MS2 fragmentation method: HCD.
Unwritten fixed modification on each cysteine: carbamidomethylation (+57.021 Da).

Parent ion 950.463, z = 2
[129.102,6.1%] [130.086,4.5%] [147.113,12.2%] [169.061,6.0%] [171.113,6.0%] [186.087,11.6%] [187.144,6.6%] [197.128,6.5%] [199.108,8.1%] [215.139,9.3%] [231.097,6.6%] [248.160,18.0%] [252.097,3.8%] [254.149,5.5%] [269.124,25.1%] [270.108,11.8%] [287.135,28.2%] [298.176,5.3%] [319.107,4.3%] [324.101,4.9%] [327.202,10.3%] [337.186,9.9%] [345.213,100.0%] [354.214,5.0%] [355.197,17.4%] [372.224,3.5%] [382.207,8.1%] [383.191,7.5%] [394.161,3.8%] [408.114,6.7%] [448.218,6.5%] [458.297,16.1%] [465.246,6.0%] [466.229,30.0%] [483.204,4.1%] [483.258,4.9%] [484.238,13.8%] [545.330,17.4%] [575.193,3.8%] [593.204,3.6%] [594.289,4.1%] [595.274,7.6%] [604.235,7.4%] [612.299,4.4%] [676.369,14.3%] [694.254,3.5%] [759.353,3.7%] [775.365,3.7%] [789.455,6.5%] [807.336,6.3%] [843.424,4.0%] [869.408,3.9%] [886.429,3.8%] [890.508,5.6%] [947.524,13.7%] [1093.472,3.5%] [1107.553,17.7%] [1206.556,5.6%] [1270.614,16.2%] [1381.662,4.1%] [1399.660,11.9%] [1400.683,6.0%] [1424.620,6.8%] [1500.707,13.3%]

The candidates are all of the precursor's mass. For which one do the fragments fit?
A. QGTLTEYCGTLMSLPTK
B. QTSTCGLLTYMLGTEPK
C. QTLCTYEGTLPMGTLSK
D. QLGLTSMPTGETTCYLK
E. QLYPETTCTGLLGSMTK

Best fit: A

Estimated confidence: near certain, 99%
Interpreted peaks: 147.113 -> y1 | 248.160 -> y2 | 345.213 -> y3 | 458.297 -> y4 | 545.330 -> y5 | 676.369 -> y6 | 789.455 -> y7 | 890.508 -> y8 | 947.524 -> y9 | 1107.553 -> y10 | 1270.614 -> y11 | 1399.660 -> y12 | 1500.707 -> y13 | 886.429 -> y16++ | 186.087 -> b2 | 287.135 -> b3 | 129.102 -> y1-H2O | 130.086 -> y1-NH3 | 327.202 -> y3-H2O | 169.061 -> b2-NH3 | 269.124 -> b3-H2O | 270.108 -> b3-NH3 | 382.207 -> b4-H2O | 383.191 -> b4-NH3 | 483.258 -> b5-H2O | 484.238 -> b5-NH3 | 612.299 -> b6-H2O | 775.365 -> b7-H2O | 1206.556 -> b11-H2O | 1424.620 -> b13-H2O | 171.113 -> int. PT-CO | 187.144 -> int. TL-CO | 197.128 -> int. TL-H2O | 199.108 -> int. PT | 215.139 -> int. TL | 231.097 -> int. TE | 298.176 -> int. SLP | 319.107 -> int. CGT | 324.101 -> int. YC | 394.161 -> int. TEY